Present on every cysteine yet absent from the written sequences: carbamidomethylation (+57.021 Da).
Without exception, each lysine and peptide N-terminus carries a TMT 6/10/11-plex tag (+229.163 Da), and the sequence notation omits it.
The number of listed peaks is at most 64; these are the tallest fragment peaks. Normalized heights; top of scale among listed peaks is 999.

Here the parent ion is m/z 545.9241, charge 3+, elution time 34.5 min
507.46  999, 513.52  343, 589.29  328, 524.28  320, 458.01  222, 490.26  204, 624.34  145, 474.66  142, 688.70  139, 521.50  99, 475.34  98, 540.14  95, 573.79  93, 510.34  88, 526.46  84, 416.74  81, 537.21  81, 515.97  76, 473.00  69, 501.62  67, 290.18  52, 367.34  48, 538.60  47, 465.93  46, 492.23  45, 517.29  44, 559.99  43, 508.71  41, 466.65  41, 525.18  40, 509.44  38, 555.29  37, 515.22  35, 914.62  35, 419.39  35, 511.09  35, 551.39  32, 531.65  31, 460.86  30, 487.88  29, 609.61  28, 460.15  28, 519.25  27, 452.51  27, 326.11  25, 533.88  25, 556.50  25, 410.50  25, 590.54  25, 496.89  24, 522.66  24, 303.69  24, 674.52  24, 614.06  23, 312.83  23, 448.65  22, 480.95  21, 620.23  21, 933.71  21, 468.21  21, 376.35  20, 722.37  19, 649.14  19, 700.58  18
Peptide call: HTSS(+79.97)PEVVAEDR, probability 0.95
Formula: C62[13C]4H108N18[15N]O27P
Calculated mass: 1634.7504 Da
Precursor mass error: +0.0 ppm
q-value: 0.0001
From protein: Rho family-interacting cell polarization regulator 1 (Ripor1, Q68FE6)
Species: Mus musculus
Observed mass: 1634.750 Da
Order not shown by the fragments: P5-E6, A9-E10, D11-R12
Labelled peaks: y2 (290.18) | y4 (490.26) | y5 (589.29) | y8²⁺ (458.01) | b1 (367.34) | b2 (468.21) | b3 (555.29) | b4 (722.37) | b6²⁺ (474.66) | b7²⁺ (524.28) | b8²⁺ (573.79) | y9-H3PO4²⁺ (492.23) | b4-H3PO4 (624.34) | b4-H3PO4²⁺ (312.83) | parent-H3PO4³⁺ (513.52) | parent-H2O³⁺ (540.14)

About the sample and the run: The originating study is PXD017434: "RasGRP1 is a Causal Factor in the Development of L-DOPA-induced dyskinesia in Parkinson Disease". The biological material was derived from Mus musculus. Sample details: material: striatum; treatment: L-DOPA; extract: phosphopeptide enrichment (Fe-NTA). Proteolysis: trypsin. Measured on Orbitrap Fusion (CID). Fragment m/z values are accurate only to about 0.5.